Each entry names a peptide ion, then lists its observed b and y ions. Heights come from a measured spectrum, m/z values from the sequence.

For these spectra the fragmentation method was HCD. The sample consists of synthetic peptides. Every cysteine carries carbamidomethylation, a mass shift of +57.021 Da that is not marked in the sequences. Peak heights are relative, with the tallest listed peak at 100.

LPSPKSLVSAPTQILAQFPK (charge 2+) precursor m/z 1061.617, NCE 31
147.1128 <7> y_1,
211.1441 <27> b_2,
244.1656 <100> y_2,
298.1761 <8> b_3,
391.2340 <53> y_3,
519.2925 <20> y_4,
523.3239 <18> b_5,
590.3297 <39> y_5,
610.3559 <19> b_6,
653.8719 <17> b_13++,
703.4138 <24> y_6,
710.4139 <38> b_14++,
723.4399 <43> b_7,
766.9560 <7> b_15++,
822.5084 <53> b_8,
866.5038 <6> b_17++,
909.5404 <19> b_9,
913.0327 <44> y_17++,
980.5775 <56> b_10,
1005.0751 <11> y_19++,
1142.6569 <88> y_10,
1213.6940 <28> y_11,
1300.7260 <71> y_12,
1399.7944 <39> y_13,
1599.9105 <10> y_15

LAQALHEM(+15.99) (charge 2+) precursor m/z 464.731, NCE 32
166.0532 <54> y_1,
185.1284 <52> b_2,
295.0958 <18> y_2,
313.1870 <16> b_3,
384.2242 <6> b_4,
408.1895 <6> y_7++,
432.1548 <100> y_3,
545.2388 <36> y_4,
616.2759 <77> y_5,
744.3345 <44> y_6,
815.3716 <65> y_7

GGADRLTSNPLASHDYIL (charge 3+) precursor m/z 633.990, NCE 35
115.0502 <3> b_2,
132.1019 <64> y_1,
186.0873 <2> b_3,
245.1860 <10> y_2,
301.1143 <1> b_4,
436.7147 <5> b_9++,
457.2154 <8> b_5,
485.2411 <12> b_10++,
541.7831 <2> b_11++,
570.2994 <5> b_6,
577.3016 <5> b_12++,
620.8177 <1> b_13++,
660.3351 <5> y_5,
671.3471 <10> b_7,
689.3471 <5> b_14++,
746.8606 <100> b_15++,
747.3672 <80> y_6,
758.3792 <12> b_8,
818.4043 <7> y_7,
828.3923 <24> b_16++,
872.4221 <73> b_9,
884.9343 <4> b_17++,
969.4749 <2> b_10,
1028.5411 <4> y_9,
1082.5588 <12> b_11,
1153.5961 <19> b_12,
1240.6281 <14> b_13

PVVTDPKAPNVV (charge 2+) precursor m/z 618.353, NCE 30
118.0863 <10> y_1,
197.1284 <100> b_2,
217.1547 <8> y_2,
296.1969 <41> b_3,
397.2445 <10> b_4,
428.2504 <17> y_4,
499.2875 <9> y_5,
510.2797 <13> b_10++,
512.2715 <39> b_5,
559.8138 <22> b_11++,
724.4352 <90> y_7,
808.4564 <15> b_8,
839.4622 <10> y_8,
940.5098 <23> y_9,
1019.5520 <12> b_10,
1039.5782 <35> y_10

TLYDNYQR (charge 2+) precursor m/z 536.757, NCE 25
175.1190 <3> y_1,
215.1390 <37> b_2,
303.1775 <2> y_2,
378.2024 <2> b_3,
429.6907 <16> y_6++,
466.2408 <3> y_3,
486.2327 <3> y_7++,
580.2838 <10> y_4,
695.3107 <22> y_5,
858.3741 <100> y_6,
971.4581 <2> y_7